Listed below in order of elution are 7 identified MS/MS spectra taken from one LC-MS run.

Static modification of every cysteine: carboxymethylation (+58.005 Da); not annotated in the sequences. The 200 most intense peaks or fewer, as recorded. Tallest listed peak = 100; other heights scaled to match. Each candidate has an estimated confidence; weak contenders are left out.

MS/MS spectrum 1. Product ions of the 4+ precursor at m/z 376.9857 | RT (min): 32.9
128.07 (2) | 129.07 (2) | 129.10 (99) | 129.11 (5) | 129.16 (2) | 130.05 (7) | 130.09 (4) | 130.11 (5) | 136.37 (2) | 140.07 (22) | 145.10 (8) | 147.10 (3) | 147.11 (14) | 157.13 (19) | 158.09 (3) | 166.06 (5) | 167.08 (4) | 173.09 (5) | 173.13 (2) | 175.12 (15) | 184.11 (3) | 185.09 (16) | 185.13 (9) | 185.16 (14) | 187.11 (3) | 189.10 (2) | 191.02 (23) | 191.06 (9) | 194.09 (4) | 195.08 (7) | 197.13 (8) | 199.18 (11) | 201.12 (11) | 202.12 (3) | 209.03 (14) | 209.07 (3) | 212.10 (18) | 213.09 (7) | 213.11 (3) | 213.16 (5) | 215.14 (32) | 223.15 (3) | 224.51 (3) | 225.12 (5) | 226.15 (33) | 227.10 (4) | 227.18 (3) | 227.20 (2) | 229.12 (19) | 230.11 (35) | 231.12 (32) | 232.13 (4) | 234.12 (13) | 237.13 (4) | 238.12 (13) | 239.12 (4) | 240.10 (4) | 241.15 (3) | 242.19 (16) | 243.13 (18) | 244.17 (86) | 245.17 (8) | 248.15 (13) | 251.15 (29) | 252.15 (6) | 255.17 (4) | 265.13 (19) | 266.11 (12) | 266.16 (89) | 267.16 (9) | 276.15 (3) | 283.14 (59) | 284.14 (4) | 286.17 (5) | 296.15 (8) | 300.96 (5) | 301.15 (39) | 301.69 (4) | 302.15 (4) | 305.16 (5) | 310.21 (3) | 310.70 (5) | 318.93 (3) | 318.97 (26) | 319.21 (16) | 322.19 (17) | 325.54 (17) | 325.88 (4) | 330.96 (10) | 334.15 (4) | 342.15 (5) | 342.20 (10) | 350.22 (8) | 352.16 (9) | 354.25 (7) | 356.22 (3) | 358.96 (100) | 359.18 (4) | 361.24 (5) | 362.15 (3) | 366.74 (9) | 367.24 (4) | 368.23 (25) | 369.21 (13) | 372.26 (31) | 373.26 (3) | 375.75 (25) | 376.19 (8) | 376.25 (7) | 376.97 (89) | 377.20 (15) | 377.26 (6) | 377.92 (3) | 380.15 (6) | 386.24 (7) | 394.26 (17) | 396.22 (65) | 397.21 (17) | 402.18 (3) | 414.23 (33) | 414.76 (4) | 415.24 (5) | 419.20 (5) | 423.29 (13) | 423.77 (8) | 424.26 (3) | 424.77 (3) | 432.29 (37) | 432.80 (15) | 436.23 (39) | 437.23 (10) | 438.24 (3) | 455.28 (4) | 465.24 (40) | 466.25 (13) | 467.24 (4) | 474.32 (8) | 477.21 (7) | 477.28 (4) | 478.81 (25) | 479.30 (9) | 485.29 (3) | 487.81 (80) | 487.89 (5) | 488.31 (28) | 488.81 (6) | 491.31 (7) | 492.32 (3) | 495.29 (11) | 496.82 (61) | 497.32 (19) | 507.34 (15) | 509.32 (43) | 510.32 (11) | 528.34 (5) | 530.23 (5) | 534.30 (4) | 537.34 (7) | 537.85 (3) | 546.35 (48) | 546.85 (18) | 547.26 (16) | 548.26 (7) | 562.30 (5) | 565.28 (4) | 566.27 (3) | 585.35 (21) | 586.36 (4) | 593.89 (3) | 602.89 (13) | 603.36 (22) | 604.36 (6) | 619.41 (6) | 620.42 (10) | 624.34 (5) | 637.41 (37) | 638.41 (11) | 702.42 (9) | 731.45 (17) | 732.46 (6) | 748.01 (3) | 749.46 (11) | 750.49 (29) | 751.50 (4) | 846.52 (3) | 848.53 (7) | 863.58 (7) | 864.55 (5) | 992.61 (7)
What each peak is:
y1 +K 147.11
y2 +P 244.17
y3 +K 372.26
y4 +H 509.32
y4^2 255.17
y5 +K 637.41
y5^2 319.21
y6 +L 750.49
y7 +L 863.58
y7^2 432.29
y8 +E 992.61
y8^2 496.82
y9^2 +V 546.35
y10^2 +L 602.89
b2 +QT 230.11
b3 +A 301.15
b4 +L 414.23
y1-H2O 129.10
y1-NH3 130.09
y2-H2O 226.15
y3-H2O 354.25
y4-H2O 491.31
y5-NH3^2 310.70
y8-H2O^2 487.81
y9-H2O^2 537.34
y10-H2O^2 593.89
b2-H2O 212.10
b2-NH3 213.09
b3-H2O 283.14
b4-H2O 396.22
b5-H2O 495.29
b6-H2O 624.34
a2 202.12
a4 386.24
internal-TAL 286.17
internal-LVE 342.20
internal-ELL 356.22
internal-KHK 394.26
internal-LVEL 455.28
internal-LKHK 507.34
y2+i 245.17
b3-H2O+i 284.14
b3+i 302.15
y7^2+i 432.80
y8-H2O^2+i 488.31
y8-H2O^2+2i 488.81
y4-H2O+i 492.32
y8^2+i 497.32
y4+i 510.32
y9-H2O^2+i 537.85
y9^2+i 546.85
y5+i 638.41
y6+i 751.50
Candidates:
1) QTALVELLKHKPK | 99%
Precursor error: -0.0 ppm; Bond coverage: 11 of 12; Neutral mass: 1503.914 Da; Order not fixed by the main ion series: Q1-T2

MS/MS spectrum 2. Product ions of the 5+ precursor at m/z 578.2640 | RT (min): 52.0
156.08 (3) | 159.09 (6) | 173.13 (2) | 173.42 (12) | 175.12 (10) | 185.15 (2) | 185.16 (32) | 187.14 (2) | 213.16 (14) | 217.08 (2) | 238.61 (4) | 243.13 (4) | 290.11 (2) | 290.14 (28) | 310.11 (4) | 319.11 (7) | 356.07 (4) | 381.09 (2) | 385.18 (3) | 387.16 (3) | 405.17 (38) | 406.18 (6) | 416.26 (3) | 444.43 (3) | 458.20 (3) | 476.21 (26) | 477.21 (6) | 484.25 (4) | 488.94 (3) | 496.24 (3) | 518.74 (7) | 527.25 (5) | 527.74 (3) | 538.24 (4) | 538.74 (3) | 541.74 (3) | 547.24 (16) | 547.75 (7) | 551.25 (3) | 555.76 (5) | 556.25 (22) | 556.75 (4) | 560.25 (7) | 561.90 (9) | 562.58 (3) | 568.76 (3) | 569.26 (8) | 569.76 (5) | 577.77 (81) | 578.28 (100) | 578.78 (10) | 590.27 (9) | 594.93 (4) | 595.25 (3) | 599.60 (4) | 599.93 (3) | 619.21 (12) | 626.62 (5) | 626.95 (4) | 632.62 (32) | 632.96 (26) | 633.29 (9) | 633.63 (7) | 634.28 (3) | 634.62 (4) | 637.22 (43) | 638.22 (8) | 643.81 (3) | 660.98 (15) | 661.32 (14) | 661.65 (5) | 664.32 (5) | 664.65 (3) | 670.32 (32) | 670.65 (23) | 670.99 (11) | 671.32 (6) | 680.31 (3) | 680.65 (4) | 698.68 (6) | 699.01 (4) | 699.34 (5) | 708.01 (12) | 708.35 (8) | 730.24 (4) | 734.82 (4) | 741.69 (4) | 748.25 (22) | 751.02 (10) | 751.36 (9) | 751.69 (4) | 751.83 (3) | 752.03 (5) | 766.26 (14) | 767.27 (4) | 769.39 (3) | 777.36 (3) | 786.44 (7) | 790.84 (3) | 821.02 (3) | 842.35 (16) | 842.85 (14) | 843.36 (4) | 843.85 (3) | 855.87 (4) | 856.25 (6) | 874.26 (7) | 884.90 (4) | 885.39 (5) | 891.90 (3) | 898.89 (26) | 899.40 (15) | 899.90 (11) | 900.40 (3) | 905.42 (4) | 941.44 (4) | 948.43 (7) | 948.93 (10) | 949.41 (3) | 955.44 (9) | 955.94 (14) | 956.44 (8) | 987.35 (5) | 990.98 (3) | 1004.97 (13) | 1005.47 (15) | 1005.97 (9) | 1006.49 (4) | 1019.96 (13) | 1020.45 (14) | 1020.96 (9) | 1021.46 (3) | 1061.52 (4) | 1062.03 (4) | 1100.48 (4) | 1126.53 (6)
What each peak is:
y1 +R 175.12
y2 +D 290.14
y3 +D 405.17
y4 +A 476.21
y4^2 238.61
y5 +C 637.22
y5^2 319.11
y6 +E 766.26
b2 +LV 213.16
b16^2 948.43
b16^3 632.62
b17^2 +L 1004.97
b17^3 670.32
b18^2 +L 1061.52
b18^3 708.01
b19^3 +E 751.02
y3-H2O 387.16
y4-H2O 458.20
y5-H2O 619.21
y5-H2O^2 310.11
y6-H2O 748.25
a2 185.16
internal-TD 217.08
internal-LE 243.13
y3+i 406.18
y4+i 477.21
b16^3+i 632.96
b16^3+2i 633.29
b16^3+3i 633.63
y5+i 638.22
b17^3+i 670.65
b17^3+2i 670.99
b17^3+3i 671.32
b18^3+i 708.35
b19^3+i 751.36
b19^3+2i 751.69
b16^2+i 948.93
b17^2+i 1005.47
b17^2+2i 1005.97
b18^2+i 1062.03
Candidates:
1) LVTDLTKVHKECCHGDLLECADDR | 90%
Precursor error: +0.1 ppm; Bond coverage: 9 of 23; Neutral mass: 2886.284 Da; Order not fixed by the main ion series: L1-V2, T3-D16

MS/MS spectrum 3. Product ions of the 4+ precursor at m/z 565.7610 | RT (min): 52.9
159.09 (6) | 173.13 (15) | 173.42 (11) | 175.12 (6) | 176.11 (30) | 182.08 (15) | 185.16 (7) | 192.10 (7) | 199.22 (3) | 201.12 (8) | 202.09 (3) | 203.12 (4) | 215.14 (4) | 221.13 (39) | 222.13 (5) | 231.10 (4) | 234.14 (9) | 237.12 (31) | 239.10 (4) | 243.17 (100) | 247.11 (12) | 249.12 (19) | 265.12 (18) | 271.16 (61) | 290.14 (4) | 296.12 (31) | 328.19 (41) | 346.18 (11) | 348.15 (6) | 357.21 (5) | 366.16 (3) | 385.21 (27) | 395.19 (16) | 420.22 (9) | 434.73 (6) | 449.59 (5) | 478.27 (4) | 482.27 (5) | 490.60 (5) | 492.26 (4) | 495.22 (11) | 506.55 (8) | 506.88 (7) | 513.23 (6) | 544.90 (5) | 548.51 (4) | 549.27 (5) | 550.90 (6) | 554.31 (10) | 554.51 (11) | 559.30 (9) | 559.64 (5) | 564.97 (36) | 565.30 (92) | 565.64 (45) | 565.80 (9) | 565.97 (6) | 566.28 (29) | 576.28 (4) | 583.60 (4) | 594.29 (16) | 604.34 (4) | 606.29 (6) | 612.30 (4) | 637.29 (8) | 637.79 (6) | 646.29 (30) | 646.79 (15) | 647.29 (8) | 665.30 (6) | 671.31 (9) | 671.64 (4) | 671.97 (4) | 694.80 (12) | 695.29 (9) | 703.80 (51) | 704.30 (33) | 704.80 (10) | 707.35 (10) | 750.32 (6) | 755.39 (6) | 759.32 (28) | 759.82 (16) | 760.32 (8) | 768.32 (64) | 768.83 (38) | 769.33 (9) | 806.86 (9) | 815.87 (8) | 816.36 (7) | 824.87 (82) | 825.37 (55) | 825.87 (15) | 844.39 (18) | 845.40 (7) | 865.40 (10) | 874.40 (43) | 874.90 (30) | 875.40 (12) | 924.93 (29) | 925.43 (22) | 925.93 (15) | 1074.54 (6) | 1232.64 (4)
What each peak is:
y2 +SK 234.14
y3 +W 420.22
y4 +E 549.27
y5 +G 606.29
y7 +HT 844.39
y11^2 646.29
y12^2 +D 703.80
y13^2 +E 768.32
y14^2 +L 824.87
y15^2 +V 874.40
y16^2 +T 924.93
y17^3 +Y 671.31
b2 +FT 249.12
b4 +YT 513.23
b5 +V 612.30
y11-H2O^2 637.29
y12-H2O^2 694.80
y12-NH3^2 695.29
y13-H2O^2 759.32
y14-H2O^2 815.87
y14-NH3^2 816.36
y15-H2O^2 865.40
b4-H2O 495.22
b5-H2O 594.29
a2 221.13
internal-TV-CO 173.13
internal-TV 201.12
internal-TY-CO 237.12
internal-TY-H2O 247.11
internal-TY 265.12
imm(W) 159.09
a2+i 222.13
y11^2+i 646.79
y11^2+2i 647.29
y12^2+i 704.30
y12^2+2i 704.80
y13-H2O^2+i 759.82
y13-H2O^2+2i 760.32
y13^2+i 768.83
y13^2+2i 769.33
y14^2+i 825.37
y14^2+2i 825.87
y7+i 845.40
y15^2+i 874.90
y15^2+2i 875.40
y16^2+i 925.43
y16^2+2i 925.93
Candidates:
1) FTYTVLEDGCTKHTGEWSK | 99%
Precursor error: -0.2 ppm; Bond coverage: 12 of 18; Neutral mass: 2259.015 Da; Order not fixed by the main ion series: F1-T2, G9-K12, H13-T14, S18-K19

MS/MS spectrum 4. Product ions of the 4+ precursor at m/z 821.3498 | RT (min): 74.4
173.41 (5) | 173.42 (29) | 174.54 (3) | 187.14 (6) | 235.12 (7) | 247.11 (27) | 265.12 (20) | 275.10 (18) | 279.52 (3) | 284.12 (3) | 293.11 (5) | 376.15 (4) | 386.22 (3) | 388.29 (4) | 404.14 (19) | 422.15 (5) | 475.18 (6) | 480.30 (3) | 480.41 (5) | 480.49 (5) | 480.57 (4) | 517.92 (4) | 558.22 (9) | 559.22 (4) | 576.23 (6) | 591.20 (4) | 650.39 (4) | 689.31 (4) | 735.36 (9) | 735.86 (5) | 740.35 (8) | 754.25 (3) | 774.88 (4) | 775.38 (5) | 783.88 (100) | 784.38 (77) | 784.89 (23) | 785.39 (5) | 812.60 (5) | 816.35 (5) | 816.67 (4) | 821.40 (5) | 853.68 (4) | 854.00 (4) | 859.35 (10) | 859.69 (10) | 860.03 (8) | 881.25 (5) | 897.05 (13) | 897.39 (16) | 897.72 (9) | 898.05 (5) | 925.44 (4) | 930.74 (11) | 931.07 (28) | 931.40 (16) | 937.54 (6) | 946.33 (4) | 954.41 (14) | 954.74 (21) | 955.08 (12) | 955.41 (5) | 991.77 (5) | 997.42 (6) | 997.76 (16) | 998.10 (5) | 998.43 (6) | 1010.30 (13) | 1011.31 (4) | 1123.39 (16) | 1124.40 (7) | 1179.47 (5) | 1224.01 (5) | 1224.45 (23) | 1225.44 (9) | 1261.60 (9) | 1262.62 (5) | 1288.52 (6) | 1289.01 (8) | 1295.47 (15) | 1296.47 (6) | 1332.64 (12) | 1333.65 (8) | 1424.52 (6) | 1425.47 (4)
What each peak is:
y3 +KLK 388.29
y5 +FD 650.39
y8 +STV 937.54
y10 +CY 1261.60
y11 +A 1332.64
y12^2 +H 735.36
y13^2 +P 783.88
y20^2 1224.01
y20^3 816.35
y21^2 +E 1288.52
y21^3 859.35
y22^3 +L 897.05
y23^3 +T 930.74
y24^3 +A 954.41
y25^3 +E 997.42
b2 +EY 293.11
b3 +E 422.15
y13-H2O^2 774.88
y13-NH3^2 775.38
b2-H2O 275.10
b3-H2O 404.14
b4-H2O 475.18
b5-H2O 576.23
b6-H2O 689.31
a2 265.12
internal-PH 235.12
y12^2+i 735.86
y13^2+i 784.38
y13^2+2i 784.89
y13^2+3i 785.39
y20^3+i 816.67
y21^3+i 859.69
y21^3+2i 860.03
y22^3+i 897.39
y22^3+2i 897.72
y23^3+i 931.07
y23^3+2i 931.40
y24^3+i 954.74
y24^3+2i 955.08
y24^3+3i 955.41
y25^3+i 997.76
y21^2+i 1289.01
y11+i 1333.65
Candidates:
1) EYEATLEECCAKDDPHACYSTVFDKLK | 99%
Precursor error: -0.8 ppm; Bond coverage: 13 of 26; Neutral mass: 3281.370 Da; Order not fixed by the main ion series: E1-Y2, E8-D14, C18-Y19, S20-V22, F23-D24, K25-K27

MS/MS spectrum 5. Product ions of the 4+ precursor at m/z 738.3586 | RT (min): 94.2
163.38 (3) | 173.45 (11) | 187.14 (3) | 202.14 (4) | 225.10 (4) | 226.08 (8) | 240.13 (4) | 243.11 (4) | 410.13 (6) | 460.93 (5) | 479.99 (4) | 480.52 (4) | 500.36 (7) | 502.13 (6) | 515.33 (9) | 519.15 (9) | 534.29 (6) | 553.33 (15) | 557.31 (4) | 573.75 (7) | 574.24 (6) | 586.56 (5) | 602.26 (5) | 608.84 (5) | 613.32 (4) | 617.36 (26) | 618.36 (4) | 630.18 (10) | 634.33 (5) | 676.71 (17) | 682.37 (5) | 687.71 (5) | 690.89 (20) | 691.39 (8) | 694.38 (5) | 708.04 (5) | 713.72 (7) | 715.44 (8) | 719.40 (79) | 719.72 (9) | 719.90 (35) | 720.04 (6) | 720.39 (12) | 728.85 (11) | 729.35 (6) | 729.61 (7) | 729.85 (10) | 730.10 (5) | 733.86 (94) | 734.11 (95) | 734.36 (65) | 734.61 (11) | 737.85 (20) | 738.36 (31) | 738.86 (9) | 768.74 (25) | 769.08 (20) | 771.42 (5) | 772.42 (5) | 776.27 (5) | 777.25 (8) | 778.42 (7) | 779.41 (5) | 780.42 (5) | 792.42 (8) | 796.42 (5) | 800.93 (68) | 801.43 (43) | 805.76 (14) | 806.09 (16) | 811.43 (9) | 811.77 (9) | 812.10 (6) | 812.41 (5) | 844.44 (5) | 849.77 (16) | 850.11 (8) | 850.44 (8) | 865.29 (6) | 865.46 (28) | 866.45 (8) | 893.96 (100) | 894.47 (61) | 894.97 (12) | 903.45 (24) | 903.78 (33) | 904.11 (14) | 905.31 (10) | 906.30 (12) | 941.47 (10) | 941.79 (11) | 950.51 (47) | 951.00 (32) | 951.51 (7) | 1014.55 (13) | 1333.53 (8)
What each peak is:
y9^2 553.33
y10^2 +Q 617.36
y11^2 +F 690.89
y11^3 460.93
y12^2 +G 719.40
y13^2 +Y 800.93
y13^3 534.29
y14^2 +E 865.46
y15^2 +G 893.96
y16^2 +L 950.51
y17^2 +K 1014.55
y17^3 676.71
y18^3 +E 719.72
y19^3 +F 768.74
y20^3 +Q 811.43
y21^3 +D 849.77
y22^3 +C 903.45
y23^3 +N 941.47
b2 +QN 243.11
b4 +CD 519.15
y10-NH3^2 608.84
y11-NH3^2 682.37
y13-NH3^2 792.42
b2-H2O 225.10
b2-NH3 226.08
b4-NH3 502.13
b5-NH3 630.18
b6-H2O 776.27
b6-NH3 777.25
b7-H2O 905.31
b7-NH3 906.30
b9-H2O^2 573.75
b10-H2O^2 602.26
b11-NH3 1333.53
parent-H2O^4 733.86
parent-NH3^4 734.11
parent^4 738.36
b9-H2O^2+i 574.24
y11^2+i 691.39
y12^2+i 719.90
parent-NH3^4+i 734.36
parent-NH3^4+2i 734.61
y19^3+i 769.08
y13^2+i 801.43
y20^3+i 811.77
y20^3+2i 812.10
y21^3+i 850.11
y21^3+2i 850.44
y15^2+i 894.47
y15^2+2i 894.97
y22^3+i 903.78
y22^3+2i 904.11
y16^2+i 951.00
y16^2+2i 951.51
Candidates:
1) QNCDQFEKLGEYGFQNALIVRYTR | 99%
Precursor error: -0.9 ppm; Bond coverage: 15 of 23; Neutral mass: 2949.405 Da; Order not fixed by the main ion series: N16-R24

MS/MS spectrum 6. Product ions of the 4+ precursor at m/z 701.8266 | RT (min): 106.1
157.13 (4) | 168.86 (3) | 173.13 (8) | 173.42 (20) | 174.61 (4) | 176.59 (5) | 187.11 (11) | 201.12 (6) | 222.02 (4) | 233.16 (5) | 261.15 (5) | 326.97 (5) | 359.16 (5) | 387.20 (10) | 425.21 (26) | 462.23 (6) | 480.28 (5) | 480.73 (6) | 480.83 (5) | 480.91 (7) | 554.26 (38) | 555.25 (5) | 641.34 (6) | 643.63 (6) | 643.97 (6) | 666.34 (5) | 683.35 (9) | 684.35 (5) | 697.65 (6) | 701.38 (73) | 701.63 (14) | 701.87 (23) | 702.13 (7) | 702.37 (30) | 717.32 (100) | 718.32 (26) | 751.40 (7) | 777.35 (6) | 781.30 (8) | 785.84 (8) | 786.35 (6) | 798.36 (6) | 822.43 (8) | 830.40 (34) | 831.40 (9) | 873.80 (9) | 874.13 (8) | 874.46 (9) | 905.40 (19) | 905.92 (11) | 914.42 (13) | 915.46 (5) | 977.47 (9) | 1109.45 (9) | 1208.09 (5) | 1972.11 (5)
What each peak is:
y3 +YSR 425.21
y4 +E 554.26
y5 +Y 717.32
y5^2 359.16
y6 +L 830.40
y7 +F 977.47
b6 781.30
b9 +QEA 1109.45
b13^2 785.84
b16^2 +LGS 914.42
y7-NH3^2 480.73
b16-H2O^2 905.40
b16-NH3^2 905.92
a2 187.11
internal-KDAF 462.23
y5+i 718.32
y6+i 831.40
Candidates:
1) DVCKNYQEAKDAFLGSFLYEYSR | 90%
Precursor error: -0.9 ppm; Bond coverage: 8 of 22; Neutral mass: 2803.277 Da; Order not fixed by the main ion series: D1-Y6, Q7-A9, K10-F13, L14-S16, Y21-R23

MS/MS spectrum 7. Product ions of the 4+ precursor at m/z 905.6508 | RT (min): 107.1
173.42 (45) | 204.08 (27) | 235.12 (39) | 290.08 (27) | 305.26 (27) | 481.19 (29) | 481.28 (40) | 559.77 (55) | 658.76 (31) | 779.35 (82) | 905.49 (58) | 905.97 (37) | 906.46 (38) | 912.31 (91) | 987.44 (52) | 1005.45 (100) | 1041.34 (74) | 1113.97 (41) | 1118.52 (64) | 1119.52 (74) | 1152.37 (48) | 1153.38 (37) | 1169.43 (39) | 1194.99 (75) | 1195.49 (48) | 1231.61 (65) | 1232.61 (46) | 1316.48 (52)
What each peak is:
y7 912.31
y8 +E 1041.34
y9 +Q 1169.43
y10 +F 1316.48
y19^2 1194.99
b2 +HP 235.12
b6 779.35
b8 +PE 1005.45
b9 +L 1118.52
b9^2 559.77
b10 +L 1231.61
y9-NH3 1152.37
b8-H2O 987.44
internal-CQ 290.08
b9+i 1119.52
y9-NH3+i 1153.38
y19^2+i 1195.49
b10+i 1232.61
Candidates:
1) HPYFYAPELLYYANKYNGVFQECCQAEDK | 90%
Precursor error: -0.2 ppm; Bond coverage: 9 of 28; Neutral mass: 3618.574 Da; Order not fixed by the main ion series: H1-P2, Y3-A6, P7-E8, Y11-V19, C23-K29

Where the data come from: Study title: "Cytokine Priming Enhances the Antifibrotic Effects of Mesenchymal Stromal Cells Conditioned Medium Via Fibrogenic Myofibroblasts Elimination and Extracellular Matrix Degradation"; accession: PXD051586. The sample derives from Homo sapiens. The sample: strain: adipose-derived mesenchymal stromal cells; material: conditioned medium; treatment: none (resting); extract: proteins retained on 3 kDa filter. The protein sample was treated with trypsin for digestion. Data acquired on Orbitrap Fusion.